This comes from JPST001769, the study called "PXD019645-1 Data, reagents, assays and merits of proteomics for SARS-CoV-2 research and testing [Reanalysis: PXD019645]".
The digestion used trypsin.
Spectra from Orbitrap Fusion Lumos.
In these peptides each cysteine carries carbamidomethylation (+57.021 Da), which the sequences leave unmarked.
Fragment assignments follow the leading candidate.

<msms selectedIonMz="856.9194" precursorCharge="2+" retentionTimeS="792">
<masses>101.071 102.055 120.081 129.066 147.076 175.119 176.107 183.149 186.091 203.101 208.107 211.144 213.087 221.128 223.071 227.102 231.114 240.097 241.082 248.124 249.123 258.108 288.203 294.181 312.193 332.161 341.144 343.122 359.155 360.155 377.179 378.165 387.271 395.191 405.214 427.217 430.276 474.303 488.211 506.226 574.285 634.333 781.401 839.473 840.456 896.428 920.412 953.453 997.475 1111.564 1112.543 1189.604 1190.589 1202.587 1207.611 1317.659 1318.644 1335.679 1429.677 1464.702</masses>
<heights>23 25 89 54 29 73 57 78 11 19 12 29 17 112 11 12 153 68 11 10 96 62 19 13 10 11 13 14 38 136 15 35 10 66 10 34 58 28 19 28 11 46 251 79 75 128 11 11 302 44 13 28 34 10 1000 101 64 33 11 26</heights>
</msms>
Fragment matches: y_1 +R 175.119, y_2 +I 288.203, y_3 +V 387.271, y_4 +S 474.303, y_5 +C 634.333, y_6 +F 781.401, y_7 +D 896.428, y_8 +T 997.475, y_10 +PI 1207.611, y_11 +Q 1335.679, y_12 +E 1464.702, b_2 +FT 249.123, b_3 +E 378.165, b_4 +Q 506.226, y_10-H2O 1189.604, y_10-NH3 1190.589, y_11-H2O 1317.659, y_11-NH3 1318.644, b_2-H2O 231.114, b_3-H2O 360.155, b_4-H2O 488.211, a_2 221.128, int PI-CO 183.149, int PI 211.144, int EQ-H2O 240.097, int EQ 258.108, int PIT-H2O 294.181, int PIT 312.193, int TEQ-H2O 341.144, int TEQ 359.155, int PITD 427.217, int PITDF 574.285, immonium Q 101.071, immonium E 102.055, immonium F 120.081
Top hit: FTEQPITDFCSVIR (0.99)
Error: +0.2 ppm | Bond coverage: 11 of 13 | Measured neutral mass: 1711.824 Da